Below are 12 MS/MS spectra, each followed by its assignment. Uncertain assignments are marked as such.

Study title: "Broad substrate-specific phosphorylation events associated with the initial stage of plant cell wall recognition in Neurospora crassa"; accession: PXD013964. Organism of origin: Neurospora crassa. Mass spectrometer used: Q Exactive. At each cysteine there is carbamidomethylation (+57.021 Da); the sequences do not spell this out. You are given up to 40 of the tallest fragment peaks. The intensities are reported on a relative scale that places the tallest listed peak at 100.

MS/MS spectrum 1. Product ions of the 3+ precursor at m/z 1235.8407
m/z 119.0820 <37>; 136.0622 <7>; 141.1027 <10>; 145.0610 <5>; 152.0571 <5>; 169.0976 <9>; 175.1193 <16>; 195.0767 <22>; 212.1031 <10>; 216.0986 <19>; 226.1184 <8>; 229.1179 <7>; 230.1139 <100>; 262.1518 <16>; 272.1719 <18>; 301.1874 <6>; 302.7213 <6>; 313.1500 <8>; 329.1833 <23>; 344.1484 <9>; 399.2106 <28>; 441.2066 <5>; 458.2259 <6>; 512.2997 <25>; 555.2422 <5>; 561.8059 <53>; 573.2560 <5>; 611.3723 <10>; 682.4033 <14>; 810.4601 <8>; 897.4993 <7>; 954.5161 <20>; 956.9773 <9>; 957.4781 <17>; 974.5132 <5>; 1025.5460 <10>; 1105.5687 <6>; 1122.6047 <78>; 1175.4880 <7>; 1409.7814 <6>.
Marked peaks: -
Peptide candidates: unidentified

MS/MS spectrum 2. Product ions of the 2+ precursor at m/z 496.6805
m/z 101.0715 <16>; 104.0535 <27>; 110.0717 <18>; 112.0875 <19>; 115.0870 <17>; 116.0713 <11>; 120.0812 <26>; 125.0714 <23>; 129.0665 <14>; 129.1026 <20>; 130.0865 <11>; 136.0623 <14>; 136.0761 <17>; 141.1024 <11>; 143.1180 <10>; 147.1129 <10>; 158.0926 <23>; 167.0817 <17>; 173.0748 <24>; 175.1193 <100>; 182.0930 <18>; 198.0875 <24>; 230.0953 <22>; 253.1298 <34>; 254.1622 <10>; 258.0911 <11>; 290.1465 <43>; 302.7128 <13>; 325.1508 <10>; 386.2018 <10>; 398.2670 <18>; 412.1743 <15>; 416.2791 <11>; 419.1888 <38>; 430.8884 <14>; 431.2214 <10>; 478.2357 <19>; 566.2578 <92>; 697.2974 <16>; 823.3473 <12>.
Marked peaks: y1 = 175.1193; y2 = 290.1465; y3 = 419.1888; y4 = 566.2578; y5 = 697.2974; b2 = 129.0665; y1-NH3 = 158.0926; y7-H3PO4 = 823.3473; y7-H3PO4++ = 412.1743; b3-H3PO4 = 198.0875; a2 = 101.0715; Imm-M = 104.0535; Imm-R-NH3 = 112.0875; Imm-F = 120.0812
Peptide candidates: {"AGS(+79.97)MFEDR": 0.99}
Mods: phosphorylation on S3; Formula: C37H58N11O17PS; Residues the ladder does not order: A1-G2

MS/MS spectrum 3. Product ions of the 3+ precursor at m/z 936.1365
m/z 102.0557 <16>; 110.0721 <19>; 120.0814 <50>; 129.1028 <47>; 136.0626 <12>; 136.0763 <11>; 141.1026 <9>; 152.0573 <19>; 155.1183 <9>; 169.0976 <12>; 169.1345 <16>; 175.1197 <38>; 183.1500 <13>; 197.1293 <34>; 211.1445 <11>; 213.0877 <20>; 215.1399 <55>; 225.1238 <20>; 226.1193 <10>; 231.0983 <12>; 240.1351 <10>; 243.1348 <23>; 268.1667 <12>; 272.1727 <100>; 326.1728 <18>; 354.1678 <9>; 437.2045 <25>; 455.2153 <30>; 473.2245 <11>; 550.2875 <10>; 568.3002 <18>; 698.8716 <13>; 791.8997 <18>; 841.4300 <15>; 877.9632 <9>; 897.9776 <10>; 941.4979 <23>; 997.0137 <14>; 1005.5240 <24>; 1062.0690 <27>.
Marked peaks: -
Peptide candidates: unknown

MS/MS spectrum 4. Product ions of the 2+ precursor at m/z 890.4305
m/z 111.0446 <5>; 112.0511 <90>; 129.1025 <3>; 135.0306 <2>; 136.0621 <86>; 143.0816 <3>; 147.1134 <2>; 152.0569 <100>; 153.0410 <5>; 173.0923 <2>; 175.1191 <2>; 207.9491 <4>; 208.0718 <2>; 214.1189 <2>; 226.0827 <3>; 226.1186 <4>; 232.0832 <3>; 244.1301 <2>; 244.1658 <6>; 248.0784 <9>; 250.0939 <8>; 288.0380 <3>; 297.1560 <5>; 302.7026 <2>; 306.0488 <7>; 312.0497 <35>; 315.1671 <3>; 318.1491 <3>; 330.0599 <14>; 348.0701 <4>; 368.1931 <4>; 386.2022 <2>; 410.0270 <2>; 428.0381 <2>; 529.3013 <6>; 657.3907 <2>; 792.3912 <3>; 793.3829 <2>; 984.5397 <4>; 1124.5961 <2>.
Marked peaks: -
Peptide candidates: unassigned

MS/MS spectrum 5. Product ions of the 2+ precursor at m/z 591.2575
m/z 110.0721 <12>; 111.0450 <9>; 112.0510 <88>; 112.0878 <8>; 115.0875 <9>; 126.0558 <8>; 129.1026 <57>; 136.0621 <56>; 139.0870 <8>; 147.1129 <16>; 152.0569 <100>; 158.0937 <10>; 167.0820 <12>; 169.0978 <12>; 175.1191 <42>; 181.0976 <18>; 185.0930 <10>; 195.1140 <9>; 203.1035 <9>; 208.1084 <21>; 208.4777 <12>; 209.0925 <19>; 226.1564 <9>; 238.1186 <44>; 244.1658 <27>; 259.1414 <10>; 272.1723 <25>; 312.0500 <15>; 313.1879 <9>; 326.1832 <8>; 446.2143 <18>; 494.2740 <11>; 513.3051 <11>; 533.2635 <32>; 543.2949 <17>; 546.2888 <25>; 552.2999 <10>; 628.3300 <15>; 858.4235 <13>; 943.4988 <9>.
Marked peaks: y1 = 147.1129; y2 = 244.1658; y1-H2O = 129.1026; y2-H2O = 226.1564; y3-H3PO4 = 313.1879; y5-H3PO4 = 513.3051; y6-H3PO4 = 628.3300; y8-H3PO4 = 858.4235; b2-H2O = 208.1084; b2-NH3 = 209.0925
Peptide candidates: {"QPTEDSIS(+79.97)PK": 0.90, "QPTEDS(+79.97)ISPK": 0.10}
Mods: phosphorylation on S8; Formula: C46H77N12O22P; Residues the ladder does not order: Q1-S8

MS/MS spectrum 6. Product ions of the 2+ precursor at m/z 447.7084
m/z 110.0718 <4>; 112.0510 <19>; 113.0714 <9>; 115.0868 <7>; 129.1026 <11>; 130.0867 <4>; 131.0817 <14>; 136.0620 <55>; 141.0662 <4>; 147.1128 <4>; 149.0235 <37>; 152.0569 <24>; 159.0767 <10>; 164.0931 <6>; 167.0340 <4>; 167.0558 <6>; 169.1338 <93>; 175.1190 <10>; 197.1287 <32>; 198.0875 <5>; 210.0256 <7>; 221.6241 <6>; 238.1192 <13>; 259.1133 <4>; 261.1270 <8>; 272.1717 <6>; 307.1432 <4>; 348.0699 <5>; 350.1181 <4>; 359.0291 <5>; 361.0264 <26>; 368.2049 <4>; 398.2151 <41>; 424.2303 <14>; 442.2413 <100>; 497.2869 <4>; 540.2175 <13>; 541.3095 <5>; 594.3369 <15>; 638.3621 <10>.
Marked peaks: y1 = 175.1190; y4 = 540.2175; b2 = 159.0767; y4-H3PO4 = 442.2413; y4-H3PO4++ = 221.6241; y5-H3PO4 = 541.3095; y6-H3PO4 = 638.3621; b2-H2O = 141.0662; b3-H2O = 238.1192; a2 = 131.0817
Peptide candidates: {"GTPVPTS(+79.97)R": 0.60, "GTPVPT(+79.97)SR": 0.40}

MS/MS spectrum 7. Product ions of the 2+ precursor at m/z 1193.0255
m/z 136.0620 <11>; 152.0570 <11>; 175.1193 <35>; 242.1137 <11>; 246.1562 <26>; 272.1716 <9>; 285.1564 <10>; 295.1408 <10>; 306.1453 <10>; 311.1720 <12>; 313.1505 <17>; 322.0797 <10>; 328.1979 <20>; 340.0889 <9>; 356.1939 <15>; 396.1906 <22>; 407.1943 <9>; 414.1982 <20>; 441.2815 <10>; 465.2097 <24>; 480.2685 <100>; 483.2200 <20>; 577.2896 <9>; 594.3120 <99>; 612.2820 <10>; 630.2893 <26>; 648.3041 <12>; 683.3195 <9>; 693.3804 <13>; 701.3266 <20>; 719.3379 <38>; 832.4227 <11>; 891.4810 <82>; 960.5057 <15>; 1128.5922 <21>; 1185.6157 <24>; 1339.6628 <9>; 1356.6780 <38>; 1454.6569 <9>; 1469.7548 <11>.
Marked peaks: -
Peptide candidates: no confident match

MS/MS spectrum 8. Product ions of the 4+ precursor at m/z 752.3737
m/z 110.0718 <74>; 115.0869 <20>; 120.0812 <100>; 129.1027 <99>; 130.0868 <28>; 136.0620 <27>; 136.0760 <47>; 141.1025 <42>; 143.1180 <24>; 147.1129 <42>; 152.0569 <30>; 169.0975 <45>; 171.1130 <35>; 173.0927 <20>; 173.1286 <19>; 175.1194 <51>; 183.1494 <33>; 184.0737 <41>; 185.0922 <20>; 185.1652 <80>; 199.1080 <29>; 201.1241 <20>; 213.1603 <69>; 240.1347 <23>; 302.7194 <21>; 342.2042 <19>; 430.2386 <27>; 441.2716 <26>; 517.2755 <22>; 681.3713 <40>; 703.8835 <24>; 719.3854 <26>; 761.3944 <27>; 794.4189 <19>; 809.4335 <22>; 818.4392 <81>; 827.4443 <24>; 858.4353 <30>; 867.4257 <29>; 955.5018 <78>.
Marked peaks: -
Peptide candidates: unknown

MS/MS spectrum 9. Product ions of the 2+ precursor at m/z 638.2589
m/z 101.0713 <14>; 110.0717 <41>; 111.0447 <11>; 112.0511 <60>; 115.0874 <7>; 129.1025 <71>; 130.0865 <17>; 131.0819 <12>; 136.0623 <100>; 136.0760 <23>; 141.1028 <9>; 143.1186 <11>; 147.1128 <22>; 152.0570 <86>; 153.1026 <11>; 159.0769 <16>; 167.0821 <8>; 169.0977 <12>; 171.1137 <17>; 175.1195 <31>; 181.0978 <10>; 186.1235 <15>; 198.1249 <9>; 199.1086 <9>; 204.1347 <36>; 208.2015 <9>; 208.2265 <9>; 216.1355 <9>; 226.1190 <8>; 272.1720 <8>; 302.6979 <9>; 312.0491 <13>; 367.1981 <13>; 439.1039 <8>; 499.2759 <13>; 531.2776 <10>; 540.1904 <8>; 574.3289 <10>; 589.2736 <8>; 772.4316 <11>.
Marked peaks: y1 = 147.1128; y2 = 204.1347; y3 = 367.1981; b2 = 216.1355; y1-H2O = 129.1025; y1-NH3 = 130.0865; y2-H2O = 186.1235; b2-H2O = 198.1249; b2-NH3 = 199.1086; b5-H3PO4 = 531.2776; precursor-H3PO4++ = 589.2736; Imm-Y = 136.0760
Peptide candidates: {"KSS(+79.97)M(+15.99)VS(+79.97)LYGK": 0.65, "KS(+79.97)S(+79.97)M(+15.99)VSLYGK": 0.20, "KS(+79.97)SM(+15.99)VS(+79.97)LYGK": 0.15}

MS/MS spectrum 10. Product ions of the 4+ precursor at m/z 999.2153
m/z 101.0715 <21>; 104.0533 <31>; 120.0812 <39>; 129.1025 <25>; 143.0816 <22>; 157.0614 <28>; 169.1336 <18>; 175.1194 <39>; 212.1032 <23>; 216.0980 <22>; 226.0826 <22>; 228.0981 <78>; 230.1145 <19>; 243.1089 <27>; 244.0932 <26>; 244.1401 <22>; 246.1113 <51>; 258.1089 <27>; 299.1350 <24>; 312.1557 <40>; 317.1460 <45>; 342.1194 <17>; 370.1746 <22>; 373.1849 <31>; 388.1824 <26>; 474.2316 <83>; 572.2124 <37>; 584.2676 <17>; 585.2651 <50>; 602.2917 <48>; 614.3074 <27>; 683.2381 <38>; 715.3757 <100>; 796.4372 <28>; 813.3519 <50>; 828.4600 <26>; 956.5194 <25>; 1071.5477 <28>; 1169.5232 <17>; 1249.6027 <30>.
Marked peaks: -
Peptide candidates: unassigned

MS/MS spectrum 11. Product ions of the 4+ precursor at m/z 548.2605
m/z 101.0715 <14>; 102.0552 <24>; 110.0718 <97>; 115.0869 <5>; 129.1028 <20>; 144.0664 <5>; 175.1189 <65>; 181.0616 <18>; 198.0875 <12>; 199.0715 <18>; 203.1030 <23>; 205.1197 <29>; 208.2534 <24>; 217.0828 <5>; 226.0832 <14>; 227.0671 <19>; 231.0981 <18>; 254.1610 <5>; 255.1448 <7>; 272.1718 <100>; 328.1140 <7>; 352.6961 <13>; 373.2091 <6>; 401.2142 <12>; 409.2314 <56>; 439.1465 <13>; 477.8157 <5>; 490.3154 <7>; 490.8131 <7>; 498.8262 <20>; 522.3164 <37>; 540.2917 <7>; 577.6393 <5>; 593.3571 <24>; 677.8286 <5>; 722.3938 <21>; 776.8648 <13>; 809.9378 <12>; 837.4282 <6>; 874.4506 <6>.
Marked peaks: y1 = 175.1189; y2 = 272.1718; y3 = 409.2314; y3++ = 205.1197; y4 = 522.3164; y5 = 593.3571; y6 = 722.3938; y7 = 837.4282; y2-H2O = 254.1610; y2-NH3 = 255.1448; y6-H2O++ = 352.6961; y14-H3PO4++ = 809.9378; y15-H3PO4++ = 874.4506; b2-H2O = 226.0832; b2-NH3 = 227.0671; b3-NH3 = 328.1140; a1 = 101.0715; internal DT-H2O = 199.0715; internal TE-CO = 203.1030; internal DT = 217.0828; internal TE = 231.0981; Imm-E = 102.0552; Imm-H = 110.0718
Peptide candidates: {"QDTEETVRKS(+79.97)VDEALHPR": 0.60, "QDTEET(+79.97)VRKSVDEALHPR": 0.35}

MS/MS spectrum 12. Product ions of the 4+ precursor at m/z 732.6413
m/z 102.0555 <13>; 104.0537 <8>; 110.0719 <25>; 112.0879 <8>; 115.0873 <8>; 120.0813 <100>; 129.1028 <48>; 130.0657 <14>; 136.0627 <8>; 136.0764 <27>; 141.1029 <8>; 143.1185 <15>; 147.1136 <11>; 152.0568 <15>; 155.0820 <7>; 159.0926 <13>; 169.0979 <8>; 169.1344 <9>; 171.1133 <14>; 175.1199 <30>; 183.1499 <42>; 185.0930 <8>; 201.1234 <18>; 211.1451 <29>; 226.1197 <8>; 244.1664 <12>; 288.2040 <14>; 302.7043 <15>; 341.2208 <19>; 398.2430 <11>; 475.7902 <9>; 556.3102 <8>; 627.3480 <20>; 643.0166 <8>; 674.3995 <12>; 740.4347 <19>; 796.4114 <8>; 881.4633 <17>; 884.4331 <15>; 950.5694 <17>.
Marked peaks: -
Peptide candidates: not identified